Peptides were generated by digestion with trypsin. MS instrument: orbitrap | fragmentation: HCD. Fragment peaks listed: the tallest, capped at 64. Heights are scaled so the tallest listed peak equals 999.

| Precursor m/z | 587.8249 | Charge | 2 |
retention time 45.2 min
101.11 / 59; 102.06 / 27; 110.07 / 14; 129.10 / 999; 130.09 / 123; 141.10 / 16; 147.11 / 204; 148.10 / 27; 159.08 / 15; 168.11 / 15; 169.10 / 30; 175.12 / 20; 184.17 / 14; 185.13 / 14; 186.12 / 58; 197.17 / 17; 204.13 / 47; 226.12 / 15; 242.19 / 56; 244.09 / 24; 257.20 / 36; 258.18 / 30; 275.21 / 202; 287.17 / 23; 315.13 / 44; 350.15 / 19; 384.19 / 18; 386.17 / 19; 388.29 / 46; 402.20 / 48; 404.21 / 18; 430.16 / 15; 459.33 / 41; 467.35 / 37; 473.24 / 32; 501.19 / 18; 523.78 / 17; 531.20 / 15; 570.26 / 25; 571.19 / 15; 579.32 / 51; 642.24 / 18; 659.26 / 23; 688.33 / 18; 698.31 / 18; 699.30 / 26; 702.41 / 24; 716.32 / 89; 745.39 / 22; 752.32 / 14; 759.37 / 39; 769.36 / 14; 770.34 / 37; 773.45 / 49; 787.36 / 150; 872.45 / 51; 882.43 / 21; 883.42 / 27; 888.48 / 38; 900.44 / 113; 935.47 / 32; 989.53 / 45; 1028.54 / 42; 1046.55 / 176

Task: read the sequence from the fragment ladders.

Precursor: m/z 587.8249; charge: 2+; neutral mass: 1173.635 Da.

y-ion series, C-terminus onward, starting at 19.018 (water plus a proton):
y1 147.11: +128.09 = K
y2 275.21: +128.10 = K
y3 388.29: +113.08 = L/I
y4 459.33: +71.04 = A
y6 702.41: +243.08 = a gap that could be D + Q, or E + N
y7 773.45: +71.04 = A
y8 888.48: +115.03 = D
y9 989.53: +101.05 = T
y10 1046.55: +57.02 = G
The last y ion falls 128.09 short of MH+, which corresponds to K

Start at 1.007 (a proton) and follow the b series from the N-terminus:
b2 186.12: +185.11 = a gap that could be G + K
b3 287.17: +101.05 = T
b4 402.20: +115.03 = D
b5 473.24: +71.04 = A
b7 716.32: +243.08 = a gap that could be D + Q, or E + N
b8 787.36: +71.04 = A
b9 900.44: +113.08 = L/I
b10 1028.54: +128.10 = K
End of the b ladder to MH+ - H2O: 128.09 = K

These steps get as far as KGTDA[243.08 Da]ALKK, leaving the gaps open. Mass does not tell L from I, so L stands for either.

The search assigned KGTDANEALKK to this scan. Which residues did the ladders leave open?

NE accounts for the 243.08 gap (calc. 243.086).
Calculated mass 1173.635 Da; observed 1173.635 Da.

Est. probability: 99%
Interpreted peaks:
y_1 147.11
y_2 275.21
y_3 388.29
y_4 459.33
y_6 702.41
y_7 773.45
y_8 888.48
y_9 989.53
y_10 1046.55
b_2 186.12
b_3 287.17
b_4 402.20
b_5 473.24
b_7 716.32
b_8 787.36
b_9 900.44
b_10 1028.54
y_1-H2O 129.10
y_1-NH3 130.09
y_2-H2O 257.20
y_2-NH3 258.18
b_2-H2O 168.11
b_2-NH3 169.10
b_4-H2O 384.19
b_7-H2O 698.31
b_7-NH3 699.30
b_7-NH3++ 350.15
b_8-H2O 769.36
b_8-NH3 770.34
b_9-H2O 882.43
b_9-NH3 883.42
a_1 101.11
a_7 688.33
a_8 759.37
a_9 872.45
precursor-NH3++ 579.32
internal GT 159.08
internal AL 185.13
internal LK 242.19
internal NE 244.09
internal ANE 315.13
internal ANEA 386.17
internal DANE 430.16
immonium E 102.06